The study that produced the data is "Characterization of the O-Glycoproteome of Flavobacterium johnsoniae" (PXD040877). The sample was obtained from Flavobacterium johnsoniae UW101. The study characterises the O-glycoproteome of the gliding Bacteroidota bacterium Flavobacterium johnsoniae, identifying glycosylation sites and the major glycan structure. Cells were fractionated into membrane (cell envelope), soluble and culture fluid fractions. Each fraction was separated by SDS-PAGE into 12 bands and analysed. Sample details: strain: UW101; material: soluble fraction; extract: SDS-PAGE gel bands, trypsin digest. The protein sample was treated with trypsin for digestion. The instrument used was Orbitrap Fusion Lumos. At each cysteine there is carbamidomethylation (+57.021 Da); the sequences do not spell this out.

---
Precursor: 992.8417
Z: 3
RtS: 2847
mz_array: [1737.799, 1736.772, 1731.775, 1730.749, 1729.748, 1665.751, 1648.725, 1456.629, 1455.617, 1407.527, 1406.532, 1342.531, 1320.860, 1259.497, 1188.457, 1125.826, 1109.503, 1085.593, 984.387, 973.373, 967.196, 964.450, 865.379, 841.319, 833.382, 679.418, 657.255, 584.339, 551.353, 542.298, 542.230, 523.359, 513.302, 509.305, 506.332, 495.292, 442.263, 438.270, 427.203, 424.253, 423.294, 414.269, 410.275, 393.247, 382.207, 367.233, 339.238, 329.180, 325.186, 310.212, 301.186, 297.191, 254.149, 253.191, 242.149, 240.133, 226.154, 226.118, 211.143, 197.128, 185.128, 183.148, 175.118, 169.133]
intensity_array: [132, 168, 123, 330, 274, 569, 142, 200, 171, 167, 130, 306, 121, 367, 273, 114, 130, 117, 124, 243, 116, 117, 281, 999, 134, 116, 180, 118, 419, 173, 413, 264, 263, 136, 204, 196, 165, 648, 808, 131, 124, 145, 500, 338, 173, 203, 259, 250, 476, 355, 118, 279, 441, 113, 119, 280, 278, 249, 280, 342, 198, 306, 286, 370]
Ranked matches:
  IAGPVIIAGSLLAAPILM[Oxidation]ASQNW[Oxidation]DDHDR (prob. 0.40)
Neutral mass: 2975.503 Da
Marked peaks:
y_1: 175.118
b_2: 185.128
int. AGP: 226.118
int. AAP: 240.133
b_3: 242.149
int. GPV: 254.149
int. PVI: 310.212
int. AGPV: 325.186
int. IAGS: 329.180
int. GPVI: 367.233
a_5: 410.275
int. PVII: 423.294
y_3: 427.203
b_5: 438.270
a_6: 523.359
y_4: 542.230
int. PILM[Oxidation]A: 542.298
b_6: 551.353
y_5: 657.255
y_14-CH4SO 2+: 833.382
y_6-H2O: 841.319
y_14 2+: 865.379
y_7: 973.373
y_9: 1188.457
y_10: 1259.497
y_11-CH4SO: 1342.531
y_11: 1406.532
y_11 isotope: 1407.527
y_12-CH4SO: 1455.617
y_12-CH4SO isotope: 1456.629
y_14-CH4SO: 1665.751
y_14: 1729.748
y_14 isotope: 1730.749